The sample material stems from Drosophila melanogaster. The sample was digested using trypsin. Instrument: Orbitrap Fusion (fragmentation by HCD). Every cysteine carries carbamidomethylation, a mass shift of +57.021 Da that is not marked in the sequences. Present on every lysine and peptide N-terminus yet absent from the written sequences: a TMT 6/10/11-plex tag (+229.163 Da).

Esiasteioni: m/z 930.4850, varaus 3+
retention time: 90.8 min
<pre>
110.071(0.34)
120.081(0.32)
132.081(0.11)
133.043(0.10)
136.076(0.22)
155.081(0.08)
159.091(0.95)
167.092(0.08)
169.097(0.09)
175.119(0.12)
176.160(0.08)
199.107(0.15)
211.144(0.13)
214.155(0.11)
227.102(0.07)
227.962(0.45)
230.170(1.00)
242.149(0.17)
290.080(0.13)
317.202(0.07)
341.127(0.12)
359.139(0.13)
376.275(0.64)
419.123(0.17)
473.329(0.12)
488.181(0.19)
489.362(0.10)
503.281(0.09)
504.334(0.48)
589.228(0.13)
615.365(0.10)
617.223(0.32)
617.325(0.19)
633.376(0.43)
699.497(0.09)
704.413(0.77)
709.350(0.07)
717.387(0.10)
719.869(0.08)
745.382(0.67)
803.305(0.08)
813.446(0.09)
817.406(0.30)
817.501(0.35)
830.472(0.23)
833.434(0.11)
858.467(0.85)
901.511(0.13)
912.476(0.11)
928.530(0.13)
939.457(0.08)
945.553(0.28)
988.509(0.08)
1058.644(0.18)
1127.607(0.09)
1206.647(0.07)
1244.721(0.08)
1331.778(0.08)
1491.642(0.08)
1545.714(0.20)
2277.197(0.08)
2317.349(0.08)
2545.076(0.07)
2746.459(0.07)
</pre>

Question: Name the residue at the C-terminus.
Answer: Residue: lysine (K).

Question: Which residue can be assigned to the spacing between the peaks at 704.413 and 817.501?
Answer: Taking the difference yields 113.088, in agreement with leucine or isoleucine (L/I), residue mass 113.084.

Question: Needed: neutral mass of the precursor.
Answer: That works out to 2788.433 Da: (m/z − 1.00728) × 3.

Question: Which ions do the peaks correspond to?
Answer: 376.275 y1 | 504.334 y2 | 633.376 y3 | 704.413 y4 | 817.501 y5 | 945.553 y6 | 1058.644 y7 | 1244.721 y8 | 317.202 b1 | 503.281 b2 | 617.325 b3 | 745.382 b4 | 858.467 b5 | 1127.607 b8 | 1545.714 b11 | 615.365 y3-H2O | 928.530 y6-NH3 | 912.476 b6-NH3 | 717.387 a4 | 830.472 a5 | 169.097 internal AP | 199.107 internal PT | 214.155 internal QL-CO | 242.149 internal QL | 290.080 internal CE | 341.127 internal PTC-H2O | 359.139 internal PTC | 419.123 internal CEE | 488.181 internal PTCE | 617.223 internal PTCEE | 803.305 internal PTCEEW | 133.043 Imm-C(cam) | 159.091 Imm-W | 230.170 whole tag

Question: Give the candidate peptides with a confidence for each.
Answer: SWNQLAPTCEEWLQLAEQK, almost certain, 99%

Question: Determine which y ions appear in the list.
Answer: y1, y2, y3, y4, y5, y6, y7 and y8.

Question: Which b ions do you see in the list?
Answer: b1, b2, b3, b4, b5, b8 and b11.

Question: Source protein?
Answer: Muscle-specific protein 300 kDa (Msp300, M9MRD1), residues 1197 to 1215.